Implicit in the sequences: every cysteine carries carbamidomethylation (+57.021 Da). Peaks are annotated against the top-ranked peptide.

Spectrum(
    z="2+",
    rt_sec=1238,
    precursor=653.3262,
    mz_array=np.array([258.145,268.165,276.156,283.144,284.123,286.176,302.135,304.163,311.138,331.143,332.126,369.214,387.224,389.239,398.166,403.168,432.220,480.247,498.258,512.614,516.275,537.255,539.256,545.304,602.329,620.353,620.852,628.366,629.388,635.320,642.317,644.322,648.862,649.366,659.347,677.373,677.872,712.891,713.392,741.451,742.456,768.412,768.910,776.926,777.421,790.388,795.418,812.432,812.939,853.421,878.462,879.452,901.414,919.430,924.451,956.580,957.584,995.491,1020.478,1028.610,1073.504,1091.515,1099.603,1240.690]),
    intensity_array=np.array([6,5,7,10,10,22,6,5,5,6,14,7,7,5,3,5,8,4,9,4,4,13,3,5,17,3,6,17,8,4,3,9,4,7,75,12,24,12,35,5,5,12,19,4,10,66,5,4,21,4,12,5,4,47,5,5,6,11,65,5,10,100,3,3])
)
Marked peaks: [(304.163, "y2 +ER"), (432.220, "y3 +Q"), (545.304, "y4 +L"), (602.329, "y5 +G"), (659.347, "y6 +G"), (790.388, "y7 +M"), (919.430, "y8 +E"), (1020.478, "y9 +T"), (1091.515, "y10 +A"), (286.176, "b3 +TLA"), (387.224, "b4 +T"), (642.317, "y6-NH3"), (901.414, "y8-H2O"), (1073.504, "y10-H2O"), (537.255, "y10-H2O++"), (268.165, "b3-H2O"), (369.214, "b4-H2O"), (498.258, "b5-H2O"), (644.322, "precursor-H2O++"), (284.123, "internal ATE-H2O"), (302.135, "internal ATE")]
Candidates, best first:
#1 TLATEMGGLQER 99%
Mods: none | Calculated monoisotopic mass: 1304.6395 Da | Error: -1.2 ppm | Matched intensity: 58% | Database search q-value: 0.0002 | Source protein: ATP synthase subunit beta (atpD, Q1CX36) | Species: Myxococcus xanthus | Measured neutral mass: 1304.638 Da | Specificity: one end was not made by the enzyme

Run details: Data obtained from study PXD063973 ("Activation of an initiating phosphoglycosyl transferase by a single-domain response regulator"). Sample species: Myxococcus xanthus DK 1622. Digestion: trypsin. Instrument and fragmentation method: Orbitrap Exploris 480, HCD.